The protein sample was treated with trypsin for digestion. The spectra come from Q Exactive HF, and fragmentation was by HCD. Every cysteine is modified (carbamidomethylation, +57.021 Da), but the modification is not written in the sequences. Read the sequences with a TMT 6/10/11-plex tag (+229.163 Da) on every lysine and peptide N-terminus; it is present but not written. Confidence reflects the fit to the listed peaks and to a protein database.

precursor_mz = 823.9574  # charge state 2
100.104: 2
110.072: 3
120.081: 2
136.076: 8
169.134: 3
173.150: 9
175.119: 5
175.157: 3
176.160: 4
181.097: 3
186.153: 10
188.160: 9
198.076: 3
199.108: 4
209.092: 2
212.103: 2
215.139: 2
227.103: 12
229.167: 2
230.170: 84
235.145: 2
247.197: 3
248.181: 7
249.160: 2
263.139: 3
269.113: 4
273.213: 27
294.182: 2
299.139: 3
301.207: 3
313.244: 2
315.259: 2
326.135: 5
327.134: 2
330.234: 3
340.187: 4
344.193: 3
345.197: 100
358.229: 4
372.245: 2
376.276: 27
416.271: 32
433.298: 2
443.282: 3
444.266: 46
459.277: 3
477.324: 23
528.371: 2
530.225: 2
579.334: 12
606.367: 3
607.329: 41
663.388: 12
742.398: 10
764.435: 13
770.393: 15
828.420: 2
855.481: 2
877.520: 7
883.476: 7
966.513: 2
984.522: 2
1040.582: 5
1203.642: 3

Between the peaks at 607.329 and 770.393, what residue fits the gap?
The match is tyrosine (Y): gap 163.064, residue mass 163.063.

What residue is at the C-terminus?
Lysine, written K.

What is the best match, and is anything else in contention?
DVYYITGETK - 0.99

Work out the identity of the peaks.
y1 = 376.276 | y2 = 477.324 | y3 = 606.367 | y4 = 663.388 | y5 = 764.435 | y6 = 877.520 | y7 = 1040.582 | y8 = 1203.642 | b1 = 345.197 | b2 = 444.266 | b3 = 607.329 | b4 = 770.393 | b5 = 883.476 | b6 = 984.522 | b6-18 = 966.513 | a2 = 416.271 | a3 = 579.334 | a4 = 742.398 | a5 = 855.481 | int(IT) = 215.139 | int(VY-28) = 235.145 | int(VY) = 263.139 | int(YY-28) = 299.139 | int(YY) = 327.134 | imm(Y) = 136.076 | cleaved tag = 230.170